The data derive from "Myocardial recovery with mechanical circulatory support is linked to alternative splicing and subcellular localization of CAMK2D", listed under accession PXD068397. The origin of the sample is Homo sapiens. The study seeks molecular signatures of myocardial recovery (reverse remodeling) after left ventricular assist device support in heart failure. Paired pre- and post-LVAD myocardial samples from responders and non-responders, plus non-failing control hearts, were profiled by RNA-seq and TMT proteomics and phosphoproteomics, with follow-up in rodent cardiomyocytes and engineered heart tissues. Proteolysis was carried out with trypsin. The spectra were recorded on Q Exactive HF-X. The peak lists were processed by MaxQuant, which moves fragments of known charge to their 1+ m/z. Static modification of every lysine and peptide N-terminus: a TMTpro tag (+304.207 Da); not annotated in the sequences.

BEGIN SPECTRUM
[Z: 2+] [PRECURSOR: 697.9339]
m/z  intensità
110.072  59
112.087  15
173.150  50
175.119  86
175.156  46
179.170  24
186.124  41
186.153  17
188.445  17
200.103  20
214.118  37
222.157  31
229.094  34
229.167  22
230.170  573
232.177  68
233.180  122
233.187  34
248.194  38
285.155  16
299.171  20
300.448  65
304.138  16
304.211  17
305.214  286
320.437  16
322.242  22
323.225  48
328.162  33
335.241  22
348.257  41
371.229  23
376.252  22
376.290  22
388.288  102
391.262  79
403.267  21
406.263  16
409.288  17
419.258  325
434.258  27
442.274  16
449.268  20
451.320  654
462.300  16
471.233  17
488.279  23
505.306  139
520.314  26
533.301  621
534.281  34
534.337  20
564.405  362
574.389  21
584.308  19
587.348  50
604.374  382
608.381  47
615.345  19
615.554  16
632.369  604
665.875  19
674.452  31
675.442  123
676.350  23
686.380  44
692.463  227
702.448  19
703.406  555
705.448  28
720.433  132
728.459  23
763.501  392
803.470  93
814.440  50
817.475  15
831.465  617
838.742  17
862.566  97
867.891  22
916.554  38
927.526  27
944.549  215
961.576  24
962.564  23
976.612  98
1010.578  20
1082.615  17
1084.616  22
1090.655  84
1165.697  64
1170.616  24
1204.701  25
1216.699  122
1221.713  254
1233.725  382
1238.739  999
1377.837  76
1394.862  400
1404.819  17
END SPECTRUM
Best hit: NNVAQLK
Confidence in the match: near certain, 99%
Monoisotopic mass: 1393.8538 Da
Precursor error: -0.4 ppm
Explained intensity: 59%
Bonds covered: 6 of 6
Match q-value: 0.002
Source protein: Titin (TTN, Q8WZ42)
Protein's organism: Homo sapiens
Order not fixed by the main ion series: none
Fragment matches: 451.32 -> y1; 533.30 -> b2; 831.47 -> b5; 632.37 -> b3; 703.41 -> b4; 1394.86 -> prec; 763.50 -> y4; 604.37 -> a3; 564.41 -> y2; 419.26 -> b1; 305.21 -> intact tag; 692.46 -> y3; 944.55 -> b6; 505.31 -> a2; 675.44 -> y3-NH3; 976.61 -> y6; 862.57 -> y5; 803.47 -> a5; 391.26 -> a1; 814.44 -> b5-NH3; 686.38 -> b4-NH3; 186.12 -> internal NV-CO; 916.55 -> a6; 214.12 -> internal NV; 674.45 -> y3-H2O; 927.53 -> b6-NH3; 299.17 -> internal VAQ; 200.10 -> internal AQ; 615.35 -> b3-NH3; 285.16 -> internal NVA